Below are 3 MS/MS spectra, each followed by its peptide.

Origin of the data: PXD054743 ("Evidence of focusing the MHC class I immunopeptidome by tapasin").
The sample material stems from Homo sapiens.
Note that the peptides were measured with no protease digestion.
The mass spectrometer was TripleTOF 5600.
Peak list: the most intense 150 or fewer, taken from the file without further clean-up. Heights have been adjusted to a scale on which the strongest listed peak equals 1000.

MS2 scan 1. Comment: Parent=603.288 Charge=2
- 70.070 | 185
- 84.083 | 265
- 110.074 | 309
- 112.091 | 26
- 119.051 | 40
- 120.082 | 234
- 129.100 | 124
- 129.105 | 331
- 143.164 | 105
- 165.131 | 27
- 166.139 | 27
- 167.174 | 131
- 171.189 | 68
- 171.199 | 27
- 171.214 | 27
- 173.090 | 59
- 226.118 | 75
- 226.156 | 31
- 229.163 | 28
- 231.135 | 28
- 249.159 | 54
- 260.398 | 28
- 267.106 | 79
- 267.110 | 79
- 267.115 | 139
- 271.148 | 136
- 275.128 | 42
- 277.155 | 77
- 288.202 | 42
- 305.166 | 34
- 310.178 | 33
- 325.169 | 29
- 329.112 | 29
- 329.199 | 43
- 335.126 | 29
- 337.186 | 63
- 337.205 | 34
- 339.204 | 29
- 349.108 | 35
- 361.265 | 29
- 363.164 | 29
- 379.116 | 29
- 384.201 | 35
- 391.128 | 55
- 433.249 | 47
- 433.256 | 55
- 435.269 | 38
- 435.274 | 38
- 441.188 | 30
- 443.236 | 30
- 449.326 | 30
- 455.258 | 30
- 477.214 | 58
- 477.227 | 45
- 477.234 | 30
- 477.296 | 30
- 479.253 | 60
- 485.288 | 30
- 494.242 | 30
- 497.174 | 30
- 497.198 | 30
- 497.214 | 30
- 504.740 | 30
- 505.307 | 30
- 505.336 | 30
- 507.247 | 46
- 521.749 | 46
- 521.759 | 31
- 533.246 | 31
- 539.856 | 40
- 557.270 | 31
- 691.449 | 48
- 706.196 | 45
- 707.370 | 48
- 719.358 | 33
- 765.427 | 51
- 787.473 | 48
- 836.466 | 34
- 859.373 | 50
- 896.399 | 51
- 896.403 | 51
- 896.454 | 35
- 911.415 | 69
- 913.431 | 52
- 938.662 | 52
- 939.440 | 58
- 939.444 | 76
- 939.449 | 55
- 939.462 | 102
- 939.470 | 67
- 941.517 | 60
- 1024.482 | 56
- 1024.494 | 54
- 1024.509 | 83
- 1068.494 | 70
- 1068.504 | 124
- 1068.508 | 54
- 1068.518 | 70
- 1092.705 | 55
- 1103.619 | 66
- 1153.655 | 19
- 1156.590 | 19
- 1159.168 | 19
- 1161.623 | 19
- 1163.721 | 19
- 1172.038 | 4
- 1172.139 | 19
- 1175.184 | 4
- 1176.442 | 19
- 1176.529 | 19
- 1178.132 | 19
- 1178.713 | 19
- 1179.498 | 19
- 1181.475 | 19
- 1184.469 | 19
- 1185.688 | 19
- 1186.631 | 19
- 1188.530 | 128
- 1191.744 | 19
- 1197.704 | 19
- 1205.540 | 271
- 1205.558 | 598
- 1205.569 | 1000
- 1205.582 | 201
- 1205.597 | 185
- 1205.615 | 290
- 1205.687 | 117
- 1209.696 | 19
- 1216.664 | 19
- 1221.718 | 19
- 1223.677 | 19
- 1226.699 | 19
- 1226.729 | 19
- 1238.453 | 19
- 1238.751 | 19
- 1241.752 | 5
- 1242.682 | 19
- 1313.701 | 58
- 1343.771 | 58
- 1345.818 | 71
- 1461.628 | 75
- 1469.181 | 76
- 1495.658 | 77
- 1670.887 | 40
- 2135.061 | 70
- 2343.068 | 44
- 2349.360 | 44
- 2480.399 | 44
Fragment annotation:
y6: 765.43
y7: 836.47
y8: 939.47
y9: 1068.52
b2: 267.11
b8: 911.42
b9: 1024.49
y2-H2O: 277.16
y3-H2O: 433.26
prec: 1205.58
imm. H: 110.07
Suggested sequence: HECASINRIY
Assignment confidence: 0.90
Cleavages seen: 6 of 9

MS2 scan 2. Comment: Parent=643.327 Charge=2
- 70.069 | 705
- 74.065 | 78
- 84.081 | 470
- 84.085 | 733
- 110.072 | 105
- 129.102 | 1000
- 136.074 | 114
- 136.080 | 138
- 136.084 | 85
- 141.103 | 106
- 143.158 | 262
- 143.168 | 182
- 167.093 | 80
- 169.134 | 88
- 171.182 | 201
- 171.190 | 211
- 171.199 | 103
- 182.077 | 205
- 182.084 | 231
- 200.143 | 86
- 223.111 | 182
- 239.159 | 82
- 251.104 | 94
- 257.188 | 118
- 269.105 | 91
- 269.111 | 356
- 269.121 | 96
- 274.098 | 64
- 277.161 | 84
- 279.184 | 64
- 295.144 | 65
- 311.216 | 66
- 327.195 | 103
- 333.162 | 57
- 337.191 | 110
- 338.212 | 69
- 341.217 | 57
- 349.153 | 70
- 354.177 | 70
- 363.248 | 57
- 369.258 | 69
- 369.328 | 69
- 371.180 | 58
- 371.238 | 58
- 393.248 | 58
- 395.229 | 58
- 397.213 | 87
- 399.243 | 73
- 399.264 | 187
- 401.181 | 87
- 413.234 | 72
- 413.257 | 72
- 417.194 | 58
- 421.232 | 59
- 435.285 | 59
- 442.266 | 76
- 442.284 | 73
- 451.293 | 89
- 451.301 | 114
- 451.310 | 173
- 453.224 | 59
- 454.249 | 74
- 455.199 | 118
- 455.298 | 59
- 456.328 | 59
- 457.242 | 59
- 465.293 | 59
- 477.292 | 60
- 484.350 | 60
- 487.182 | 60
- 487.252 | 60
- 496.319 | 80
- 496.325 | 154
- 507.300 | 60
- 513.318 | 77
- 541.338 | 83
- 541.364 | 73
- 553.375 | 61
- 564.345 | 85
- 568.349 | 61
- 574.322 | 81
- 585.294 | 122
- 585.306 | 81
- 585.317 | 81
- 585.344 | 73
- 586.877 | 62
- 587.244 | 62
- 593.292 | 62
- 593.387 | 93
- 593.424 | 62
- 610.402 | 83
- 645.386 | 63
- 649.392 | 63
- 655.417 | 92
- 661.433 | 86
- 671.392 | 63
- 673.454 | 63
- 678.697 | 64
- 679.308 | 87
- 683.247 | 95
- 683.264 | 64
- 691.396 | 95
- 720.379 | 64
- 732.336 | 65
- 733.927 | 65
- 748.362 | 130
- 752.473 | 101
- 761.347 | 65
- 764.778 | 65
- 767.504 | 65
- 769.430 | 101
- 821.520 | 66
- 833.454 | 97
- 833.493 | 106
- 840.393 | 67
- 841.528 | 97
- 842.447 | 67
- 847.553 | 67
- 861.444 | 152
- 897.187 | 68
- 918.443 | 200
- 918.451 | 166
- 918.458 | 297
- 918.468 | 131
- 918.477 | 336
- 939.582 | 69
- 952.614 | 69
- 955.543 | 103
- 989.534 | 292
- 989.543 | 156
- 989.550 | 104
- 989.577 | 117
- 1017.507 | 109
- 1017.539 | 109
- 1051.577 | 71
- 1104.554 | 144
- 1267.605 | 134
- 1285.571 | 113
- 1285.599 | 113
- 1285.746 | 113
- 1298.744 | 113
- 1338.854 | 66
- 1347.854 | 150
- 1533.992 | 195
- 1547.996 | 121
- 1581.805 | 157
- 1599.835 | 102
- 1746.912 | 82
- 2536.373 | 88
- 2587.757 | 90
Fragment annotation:
y1: 182.08
y2: 269.11
b5: 585.29
b6: 748.36
b7: 861.44
b8: 918.47
b9: 1017.54
b10: 1104.55
y2-H2O: 251.10
a7: 833.45
a9: 989.54
imm. Y: 136.07
Suggested sequence: AERLDYLGVSY
Assignment confidence: 0.90
Cleavages seen: 6 of 10

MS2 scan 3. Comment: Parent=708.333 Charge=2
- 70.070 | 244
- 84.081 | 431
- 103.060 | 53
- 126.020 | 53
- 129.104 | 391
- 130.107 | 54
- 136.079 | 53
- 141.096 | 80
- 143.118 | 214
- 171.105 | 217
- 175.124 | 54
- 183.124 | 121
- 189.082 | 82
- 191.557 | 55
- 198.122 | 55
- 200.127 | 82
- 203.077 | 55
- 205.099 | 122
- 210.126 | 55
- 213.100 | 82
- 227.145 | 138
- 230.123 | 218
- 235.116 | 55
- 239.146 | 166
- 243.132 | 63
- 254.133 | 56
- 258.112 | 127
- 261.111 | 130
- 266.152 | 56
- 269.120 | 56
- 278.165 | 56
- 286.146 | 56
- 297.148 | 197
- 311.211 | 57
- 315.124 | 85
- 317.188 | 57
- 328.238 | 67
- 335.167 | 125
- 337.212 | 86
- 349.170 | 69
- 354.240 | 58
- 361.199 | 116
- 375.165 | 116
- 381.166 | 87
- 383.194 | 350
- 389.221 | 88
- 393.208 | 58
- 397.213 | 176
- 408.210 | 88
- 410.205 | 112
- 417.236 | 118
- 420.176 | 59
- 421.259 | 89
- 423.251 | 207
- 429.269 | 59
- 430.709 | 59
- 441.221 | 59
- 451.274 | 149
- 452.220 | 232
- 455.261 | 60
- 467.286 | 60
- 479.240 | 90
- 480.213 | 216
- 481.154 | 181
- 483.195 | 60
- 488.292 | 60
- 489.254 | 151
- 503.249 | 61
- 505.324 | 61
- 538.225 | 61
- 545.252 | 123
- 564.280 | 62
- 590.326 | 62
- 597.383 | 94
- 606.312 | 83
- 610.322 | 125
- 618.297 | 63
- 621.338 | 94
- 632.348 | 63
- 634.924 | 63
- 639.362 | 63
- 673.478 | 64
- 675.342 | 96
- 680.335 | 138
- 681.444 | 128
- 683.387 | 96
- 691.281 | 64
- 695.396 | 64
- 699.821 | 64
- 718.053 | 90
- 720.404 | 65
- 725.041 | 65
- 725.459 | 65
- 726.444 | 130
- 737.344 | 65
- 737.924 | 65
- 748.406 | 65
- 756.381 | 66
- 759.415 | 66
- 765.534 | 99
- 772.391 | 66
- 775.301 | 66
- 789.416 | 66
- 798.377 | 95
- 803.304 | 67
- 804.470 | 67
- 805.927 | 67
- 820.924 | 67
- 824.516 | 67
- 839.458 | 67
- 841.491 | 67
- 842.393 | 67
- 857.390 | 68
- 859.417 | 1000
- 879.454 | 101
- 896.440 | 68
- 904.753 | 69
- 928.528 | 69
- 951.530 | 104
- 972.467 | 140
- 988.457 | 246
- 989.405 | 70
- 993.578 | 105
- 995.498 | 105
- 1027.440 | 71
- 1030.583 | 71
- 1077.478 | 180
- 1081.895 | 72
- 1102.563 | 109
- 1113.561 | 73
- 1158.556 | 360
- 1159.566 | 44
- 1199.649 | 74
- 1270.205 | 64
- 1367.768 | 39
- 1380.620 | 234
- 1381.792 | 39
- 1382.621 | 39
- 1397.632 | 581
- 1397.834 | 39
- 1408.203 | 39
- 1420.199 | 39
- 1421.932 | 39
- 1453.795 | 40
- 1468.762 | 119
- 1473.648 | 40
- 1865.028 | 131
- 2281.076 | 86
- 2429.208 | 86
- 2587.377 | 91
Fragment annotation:
y1: 205.10
y2: 361.20
y3: 489.25
y4: 675.34
y6: 859.42
y7: 988.46
y9: 1158.56
b2: 258.11
b3: 315.12
y6-NH3: 842.39
b4-H2O: 410.21
prec-NH3 2+: 699.82
y9 isotope: 1159.57
Suggested sequence: QEGIEPSWQRW
Assignment confidence: 0.99
Cleavages seen: 8 of 10